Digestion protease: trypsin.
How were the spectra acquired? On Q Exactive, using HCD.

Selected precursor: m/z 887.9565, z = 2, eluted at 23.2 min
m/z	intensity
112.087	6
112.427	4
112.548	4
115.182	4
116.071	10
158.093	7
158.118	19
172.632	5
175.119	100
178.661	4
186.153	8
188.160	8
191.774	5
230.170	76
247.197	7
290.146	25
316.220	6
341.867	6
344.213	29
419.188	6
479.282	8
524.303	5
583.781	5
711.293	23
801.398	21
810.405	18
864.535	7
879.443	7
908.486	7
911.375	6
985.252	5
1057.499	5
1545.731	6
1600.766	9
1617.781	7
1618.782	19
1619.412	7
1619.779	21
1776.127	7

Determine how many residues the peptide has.
10 residues long.

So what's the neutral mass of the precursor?
Taking the proton mass 1.00728 off the m/z and then multiplying by 2 gives 1773.898 Da.

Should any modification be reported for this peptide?
Yes, modified as follows: a TMT 6/10/11-plex tag on the N-terminus and a TMT 6/10/11-plex tag on K3.

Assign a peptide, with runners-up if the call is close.
(tmt)-NYK(tmt)AEYEEDR
ID confidence: near certain, 99%

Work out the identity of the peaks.
mz,ion
112.087,immonium R-NH3
158.093,y1-NH3
175.119,y1
230.170,tag ion
290.146,y2
316.220,a1
344.213,b1
419.188,y3
479.282,a2
524.303,b5-NH3++
711.293,y5
864.535,b3
879.443,p-NH3++
911.375,y7

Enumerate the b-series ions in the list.
b1 and b3.